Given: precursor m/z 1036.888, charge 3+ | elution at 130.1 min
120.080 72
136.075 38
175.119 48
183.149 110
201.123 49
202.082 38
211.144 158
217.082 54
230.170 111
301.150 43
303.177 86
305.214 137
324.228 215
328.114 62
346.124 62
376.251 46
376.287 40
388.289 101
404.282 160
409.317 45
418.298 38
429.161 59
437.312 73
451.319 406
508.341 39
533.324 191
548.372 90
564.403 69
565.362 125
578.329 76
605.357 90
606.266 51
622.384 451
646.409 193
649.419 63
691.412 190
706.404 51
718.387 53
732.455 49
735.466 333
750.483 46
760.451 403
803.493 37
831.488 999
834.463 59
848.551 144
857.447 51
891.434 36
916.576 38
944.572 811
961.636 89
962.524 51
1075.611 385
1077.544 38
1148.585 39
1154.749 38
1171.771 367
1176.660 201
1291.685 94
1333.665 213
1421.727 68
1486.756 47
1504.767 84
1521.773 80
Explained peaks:
imm F	120.080
imm Y	136.075
intact tag	305.214
b1+	376.251
y1+	451.319
y2+	564.403
b4+	605.357
b5+	706.404
y3+	750.483
b6+	834.463
b7+	962.524
b8+	1077.544
b9+	1148.585
b11+	1333.665
Rank 1: [+304.2071]-ATGATQQDANASSLLDIYSFWLK[+304.2071] [90%]
PTMs: a TMTpro tag on the N-terminus and a TMTpro tag on K23; Molecular formula: C128[13C]14H220N30[15N]4O43; Share of listed intensity explained: 15%; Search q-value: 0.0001; Taxon: Mus musculus; Precursor neutral mass: 3107.642 Da
Further peaks fit a co-eluting peptide: [+304.2071]-VELNALMTDETISNVPILILGNK[+304.2071], 3+, precursor 1035.93. Ions: b2+ 533.324, y2+ 565.362, y3+ 622.384, b3+ 646.409, y4+ 735.466, b4+ 760.451, b5+ 831.488, y5+ 848.551, b6+ 944.572, y6+ 961.636, b7+ 1075.611, y8+ 1171.771, b8+ 1176.660, b9+ 1291.685, b11+ 1521.773

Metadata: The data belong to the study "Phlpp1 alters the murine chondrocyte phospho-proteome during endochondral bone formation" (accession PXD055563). The sample under study is from Mus musculus. Conditions of this sample: material: chondrocytes; extract: total protein (unenriched); fraction: 04. Cleavage enzyme: trypsin. The instrument was Orbitrap Fusion Lumos.